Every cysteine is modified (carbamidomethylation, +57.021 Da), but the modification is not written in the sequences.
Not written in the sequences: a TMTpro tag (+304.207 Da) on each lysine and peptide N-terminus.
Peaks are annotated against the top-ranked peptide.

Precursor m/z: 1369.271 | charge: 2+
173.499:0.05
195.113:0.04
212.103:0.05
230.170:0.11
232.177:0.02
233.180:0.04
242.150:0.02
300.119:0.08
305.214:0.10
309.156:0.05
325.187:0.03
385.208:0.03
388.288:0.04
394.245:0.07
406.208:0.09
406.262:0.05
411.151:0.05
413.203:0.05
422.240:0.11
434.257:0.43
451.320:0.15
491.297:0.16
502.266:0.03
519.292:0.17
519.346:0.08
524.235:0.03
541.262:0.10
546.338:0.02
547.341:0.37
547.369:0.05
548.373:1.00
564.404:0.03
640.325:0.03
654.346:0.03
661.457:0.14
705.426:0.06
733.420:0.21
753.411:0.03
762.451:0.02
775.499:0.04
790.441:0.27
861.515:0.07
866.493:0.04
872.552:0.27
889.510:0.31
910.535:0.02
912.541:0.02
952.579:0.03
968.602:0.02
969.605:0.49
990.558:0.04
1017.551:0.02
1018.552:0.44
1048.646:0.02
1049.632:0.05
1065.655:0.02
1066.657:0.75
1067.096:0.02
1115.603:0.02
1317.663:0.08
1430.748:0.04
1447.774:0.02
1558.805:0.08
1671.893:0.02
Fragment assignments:
451.320: y1
548.373: y2
661.457: y3
775.499: y4
872.552: y5
969.605: y6
1066.657: y7
434.257: b1
547.341: b2
733.420: b3
790.441: b4
889.510: b5
1018.552: b6
1115.603: b7
1317.663: b9
1430.748: b10
1558.805: b11
1671.893: b12
952.579: y6-NH3
1049.632: y7-NH3
406.262: a1
519.346: a2
705.426: a3
762.451: a4
861.515: a5
990.558: a6
195.113: int PP
212.103: int PN
242.150: int LQ
300.119: int PSD
309.156: int PPN
325.187: int PNL
406.208: int PPPN
413.203: int VEPS
422.240: int PPNL
519.292: int PPPNL
541.262: int PSDLQ
654.346: int PSDLQI
305.214: intact tag
Candidates:
- EIWGVEPSDLQIPPPNLPK [near certain, 99%]
Molecular formula: C115[13C]14H203N25[15N]4O35
Calculated mass: 2736.5347 Da
Share of listed intensity explained: 87%
Bonds covered: 17 of 18
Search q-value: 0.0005
Protein match: Alpha-1,4 glucan phosphorylase (Pygb, A0A8I6G9W3)
Protein positions: 824-842
Protein's organism: Rattus norvegicus
Neutral mass: 2736.527 Da
Order not fixed by the main ion series: S8-D9

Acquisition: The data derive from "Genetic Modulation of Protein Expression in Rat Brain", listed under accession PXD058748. Source organism: Rattus norvegicus. Conditions of this sample: material: whole brain. Digestion enzyme: trypsin. Mass spectrometer: Orbitrap Fusion. Fragmentation method: HCD.